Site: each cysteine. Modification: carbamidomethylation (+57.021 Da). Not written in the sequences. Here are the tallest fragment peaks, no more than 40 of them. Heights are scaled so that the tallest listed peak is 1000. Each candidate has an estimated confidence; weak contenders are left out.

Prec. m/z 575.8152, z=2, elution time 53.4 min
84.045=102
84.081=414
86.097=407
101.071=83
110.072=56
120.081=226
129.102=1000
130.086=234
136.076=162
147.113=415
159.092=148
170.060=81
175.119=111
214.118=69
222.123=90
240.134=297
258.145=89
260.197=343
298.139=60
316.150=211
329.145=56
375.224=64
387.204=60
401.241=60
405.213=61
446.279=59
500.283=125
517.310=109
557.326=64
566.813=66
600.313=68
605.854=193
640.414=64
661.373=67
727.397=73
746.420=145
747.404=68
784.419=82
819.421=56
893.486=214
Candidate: EKFTQAWLK
Conf.: firm
Competing matches: none found
Modifications: none
Molecular formula: C55H83N13O14
Mass error: -2.1 ppm
Share of listed intensity explained: 72%
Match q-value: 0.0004
Source protein: Maltodextrin phosphorylase (malP, D8DWT3)
Position in protein: 472-480
Residues the ladder does not order: E1-K2, T4-Q5
Fragment assignments: 129.10 y1-H2O+; 147.11 y1+; 84.08 imm K-NH3; 86.10 imm L/I; 260.20 y2+; 240.13 b2-H2O+; 130.09 y1-NH3+; 120.08 imm F; 893.49 y7+; 159.09 imm W; 746.42 y6+; 500.28 y4-NH3+; 517.31 y4+; 84.05 imm E-H2O; 258.15 b2+; 101.07 imm Q; 566.81 precursor-H2O++; 405.21 b3+; 387.20 b3-H2O+; 446.28 y3+

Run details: Origin (species): Segatella baroniae B14. Experimental condition: strain: B14; material: cells; medium: M2-B. Protein cleavage by trypsin. Which instrument and fragmentation? Q Exactive HF and HCD.